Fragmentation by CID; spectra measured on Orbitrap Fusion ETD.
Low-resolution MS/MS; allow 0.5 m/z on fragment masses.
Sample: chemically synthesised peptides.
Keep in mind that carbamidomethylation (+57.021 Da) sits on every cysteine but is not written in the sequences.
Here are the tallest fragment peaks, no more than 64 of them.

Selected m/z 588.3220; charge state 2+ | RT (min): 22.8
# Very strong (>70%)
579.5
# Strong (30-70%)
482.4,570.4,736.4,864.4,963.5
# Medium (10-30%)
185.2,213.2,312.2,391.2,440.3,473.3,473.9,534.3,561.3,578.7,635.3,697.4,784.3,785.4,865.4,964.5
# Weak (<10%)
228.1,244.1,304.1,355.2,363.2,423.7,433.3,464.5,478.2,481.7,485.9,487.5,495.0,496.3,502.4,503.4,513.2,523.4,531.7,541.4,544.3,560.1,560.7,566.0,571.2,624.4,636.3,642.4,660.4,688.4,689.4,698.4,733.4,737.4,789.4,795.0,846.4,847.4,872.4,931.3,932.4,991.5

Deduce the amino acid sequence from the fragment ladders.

The precursor has m/z 588.3220 and charge 2+, which gives a neutral mass of 1174.629 Da.

For the y series, read from the C-terminus and start from water plus a proton (19.018):
y2 304.1: +285.1 = possibly E + R, or V + W (order not shown)
y3 433.3: +129.2 = E
y4 534.3: +101.0 = T
y5 635.3: +101.0 = T
y6 736.4: +101.1 = T
y7 864.4: +128.0 = K/Q
y8 963.5: +99.1 = V
Last y ion to MH+: 212.1 = possibly D + P, or L/I + V (order not shown)

The b series goes from the N-terminus, and its starting value is a proton (1.007):
b2 213.2: +212.2 = possibly D + P, or L/I + V (order not shown)
b3 312.2: +99.0 = V
b4 440.3: +128.1 = K/Q
b5 541.4: +101.1 = T
b6 642.4: +101.0 = T
b8 872.4: +230.0 = possibly D + D, or E + T, or M + V (order not shown)
The last b ion falls 285.2 short of MH+ minus water, which corresponds to possibly E + R, or V + W (order not shown)

Result: <212.2>V(K/Q)TTTE<285.1>, incomplete where a mass is shown.

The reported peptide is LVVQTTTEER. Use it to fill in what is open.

LV weighs 212.152, for the gap of 212.2.
ER weighs 285.144, for the gap of 285.1.
The peptide's calculated mass is 1174.619 Da.

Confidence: secure
Peaks accounted for:
579.5 → parent-H2O(2+)
482.4 → y8(2+)
963.5 → y8
736.4 → y6
864.4 → y7
635.3 → y5
473.3 → y8-H2O(2+)
213.2 → b2
534.3 → y4
964.5 → y8 isotope
440.3 → b4
312.2 → b3
185.2 → a2
865.4 → y7 isotope
541.4 → b5
737.4 → y6 isotope
433.3 → y3
304.1 → y2
523.4 → b5-H2O
642.4 → b6
636.3 → y5 isotope
847.4 → y7-NH3
624.4 → b6-H2O
846.4 → y7-H2O
872.4 → b8